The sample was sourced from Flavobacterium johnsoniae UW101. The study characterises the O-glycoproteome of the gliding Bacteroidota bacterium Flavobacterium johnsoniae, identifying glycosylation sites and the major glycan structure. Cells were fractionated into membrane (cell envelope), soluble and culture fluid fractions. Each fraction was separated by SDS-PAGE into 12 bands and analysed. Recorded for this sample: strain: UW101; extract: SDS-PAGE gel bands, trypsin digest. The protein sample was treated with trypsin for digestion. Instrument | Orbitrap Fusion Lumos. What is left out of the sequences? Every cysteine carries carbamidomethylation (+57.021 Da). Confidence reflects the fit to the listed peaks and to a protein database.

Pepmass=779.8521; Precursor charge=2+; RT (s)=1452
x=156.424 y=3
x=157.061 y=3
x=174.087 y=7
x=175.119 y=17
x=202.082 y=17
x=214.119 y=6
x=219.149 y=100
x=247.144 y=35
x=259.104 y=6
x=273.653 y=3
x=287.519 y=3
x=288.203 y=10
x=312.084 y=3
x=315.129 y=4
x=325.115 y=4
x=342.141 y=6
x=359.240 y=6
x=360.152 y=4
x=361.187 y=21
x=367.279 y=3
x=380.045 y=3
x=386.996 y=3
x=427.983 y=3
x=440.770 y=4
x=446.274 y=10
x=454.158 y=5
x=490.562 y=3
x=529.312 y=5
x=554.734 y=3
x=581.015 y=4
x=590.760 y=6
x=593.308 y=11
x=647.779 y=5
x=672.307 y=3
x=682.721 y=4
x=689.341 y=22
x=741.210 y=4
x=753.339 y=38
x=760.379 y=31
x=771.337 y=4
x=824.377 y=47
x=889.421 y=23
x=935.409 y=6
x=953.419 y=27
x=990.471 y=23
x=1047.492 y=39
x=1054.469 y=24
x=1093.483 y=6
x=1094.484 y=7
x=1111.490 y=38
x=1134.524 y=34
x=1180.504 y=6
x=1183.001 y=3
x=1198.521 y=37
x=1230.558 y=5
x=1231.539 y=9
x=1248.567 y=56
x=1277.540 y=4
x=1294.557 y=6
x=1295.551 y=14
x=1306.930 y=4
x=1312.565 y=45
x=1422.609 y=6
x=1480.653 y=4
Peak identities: 174.087 [NS-CO internal] | 175.119 [y1+] | 202.082 [NS internal] | 214.119 [VN internal] | 219.149 [a2+] | 247.144 [b2+] | 259.104 [NSG internal] | 288.203 [y2+] | 359.240 [y3+] | 360.152 [NSGT internal] | 361.187 [b3+] | 446.274 [y4+] | 529.312 [y5-CH4SO+] | 590.760 [y11-H2O++] | 593.308 [y5+] | 647.779 [y12-H2O++] | 689.341 [y6-CH4SO+] | 753.339 [y6+] | 760.379 [y7-CH4SO+] | 771.337 [precursor-NH3++] | 824.377 [y7+] | 889.421 [y8-CH4SO+] | 935.409 [y8-H2O+] | 953.419 [y8+] | 990.471 [y9-CH4SO+] | 1047.492 [y10-CH4SO+] | 1054.469 [y9+] | 1093.483 [y10-H2O+] | 1094.484 [y10-H2O+ iso1] | 1111.490 [y10+] | 1134.524 [y11-CH4SO+] | 1180.504 [y11-H2O+] | 1198.521 [y11+] | 1248.567 [y12-CH4SO+] | 1294.557 [y12-H2O+] | 1312.565 [y12+]
Sequences that fit: {"FVNSGTEACM(+15.99)SAIR": "99%"}
Precursor error: -1.2 ppm; Share of listed intensity explained: 86%; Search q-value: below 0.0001; Protein: Glutamate-1-semialdehyde 2,1-aminomutase (hemL, A5FIM3); Protein's organism: Flavobacterium johnsoniae; Precursor neutral mass: 1557.690 Da